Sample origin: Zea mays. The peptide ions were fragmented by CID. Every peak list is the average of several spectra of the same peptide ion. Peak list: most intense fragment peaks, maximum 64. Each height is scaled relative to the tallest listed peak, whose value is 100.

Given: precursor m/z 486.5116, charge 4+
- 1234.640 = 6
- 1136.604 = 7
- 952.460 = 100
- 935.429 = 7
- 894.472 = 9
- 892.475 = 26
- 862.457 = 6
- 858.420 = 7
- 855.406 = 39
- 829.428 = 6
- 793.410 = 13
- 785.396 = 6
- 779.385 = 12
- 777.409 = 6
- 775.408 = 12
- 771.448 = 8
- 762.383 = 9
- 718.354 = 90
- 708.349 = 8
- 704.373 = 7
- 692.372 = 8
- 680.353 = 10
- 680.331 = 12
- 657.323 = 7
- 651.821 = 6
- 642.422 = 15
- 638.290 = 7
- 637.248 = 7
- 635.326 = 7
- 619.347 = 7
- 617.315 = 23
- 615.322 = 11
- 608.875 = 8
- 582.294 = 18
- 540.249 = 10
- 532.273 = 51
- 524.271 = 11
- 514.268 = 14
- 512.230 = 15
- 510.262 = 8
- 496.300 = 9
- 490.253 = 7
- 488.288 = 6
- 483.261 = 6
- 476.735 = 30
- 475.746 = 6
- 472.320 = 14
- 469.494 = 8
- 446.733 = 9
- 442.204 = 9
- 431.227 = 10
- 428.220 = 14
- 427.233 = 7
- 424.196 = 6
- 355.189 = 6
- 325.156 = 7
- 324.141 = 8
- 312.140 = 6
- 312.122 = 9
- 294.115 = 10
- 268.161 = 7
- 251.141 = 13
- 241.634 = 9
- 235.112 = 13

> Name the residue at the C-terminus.
It is arginine (R).

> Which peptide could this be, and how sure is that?
VVSSHLSPALPHWTAGQR
Assignment confidence: 0.99

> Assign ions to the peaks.
| m/z | ion |
|---|---|
| 235.112 | int. PH |
| 268.161 | b3-H2O |
| 294.115 | int. SSH-H2O |
| 312.122 | int. SSH |
| 324.141 | int. HW |
| 355.189 | b4-H2O |
| 428.220 | y7 2+ |
| 431.227 | y4 |
| 476.735 | y8 2+ |
| 510.262 | b5 |
| 514.268 | y5-H2O |
| 524.271 | y14 3+ |
| 532.273 | y5 |
| 582.294 | y16 3+ |
| 615.322 | y17 3+ |
| 617.315 | y11 2+ |
| 651.821 | y12-H2O 2+ |
| 692.372 | b7-H2O |
| 708.349 | y13-H2O 2+ |
| 718.354 | y6 |
| 777.409 | y14-NH3 2+ |
| 829.428 | y15 2+ |
| 855.406 | y7 |
| 935.429 | y8-NH3 |
| 952.460 | y8 |
| 1136.604 | y10 |

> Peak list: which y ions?
y4, y5, y6, y7, y8, y10, y11, y14, y15, y16 and y17.

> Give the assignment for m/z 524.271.
Assignment for m/z 524.271: y14 3+, i.e. the last 14 residues (HLSPALPHWTAGQR), charge 3+.